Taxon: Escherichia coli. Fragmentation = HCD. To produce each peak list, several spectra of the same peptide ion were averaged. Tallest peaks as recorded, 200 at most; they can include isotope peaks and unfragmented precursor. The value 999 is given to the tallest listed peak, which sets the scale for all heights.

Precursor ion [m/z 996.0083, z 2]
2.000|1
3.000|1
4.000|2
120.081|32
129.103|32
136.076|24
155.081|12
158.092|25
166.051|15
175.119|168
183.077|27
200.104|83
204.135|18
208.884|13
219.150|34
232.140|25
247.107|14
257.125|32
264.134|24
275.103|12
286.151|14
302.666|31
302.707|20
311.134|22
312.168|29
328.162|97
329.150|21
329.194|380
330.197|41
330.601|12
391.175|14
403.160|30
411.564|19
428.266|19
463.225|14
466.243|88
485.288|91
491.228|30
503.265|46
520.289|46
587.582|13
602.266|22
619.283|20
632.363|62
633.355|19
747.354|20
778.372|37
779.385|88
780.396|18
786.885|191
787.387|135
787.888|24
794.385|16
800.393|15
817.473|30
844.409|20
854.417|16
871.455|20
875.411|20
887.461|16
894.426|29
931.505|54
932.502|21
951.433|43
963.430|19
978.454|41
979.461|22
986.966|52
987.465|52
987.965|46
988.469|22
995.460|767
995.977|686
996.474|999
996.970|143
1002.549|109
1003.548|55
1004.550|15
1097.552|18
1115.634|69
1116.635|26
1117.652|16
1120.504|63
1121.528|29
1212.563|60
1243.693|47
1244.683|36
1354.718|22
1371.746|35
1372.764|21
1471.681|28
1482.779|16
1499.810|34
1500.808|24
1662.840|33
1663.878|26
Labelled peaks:
  175.119 y1
  232.140 y2
  329.194 y3
  428.266 y4
  485.288 y5
  632.363 y6
  1663.878 y14
  200.104 b2
  328.162 b3
  491.228 b4
  619.283 b5
  747.354 b6
  875.411 b7
  1662.840 b14
  158.092 y1-NH3
  312.168 y3-NH3
  183.077 b2-NH3
  311.134 b3-NH3
  602.266 b5-NH3
  871.455 b15-H2O^2+
  155.081 int PG
  257.125 int QQ
  120.081 Imm-F
  136.076 Imm-Y
  330.197 y3 13C
Hits:
- AQQYQQQLGQK(+58.01)FGVPGR | 99%
Mods: carboxymethylation on K11 | Explained intensity: 22% | Backbone bonds with an ion: 12 of 16 | Organism: Escherichia coli | Order not shown by the fragments: A1-Q2, L8-K11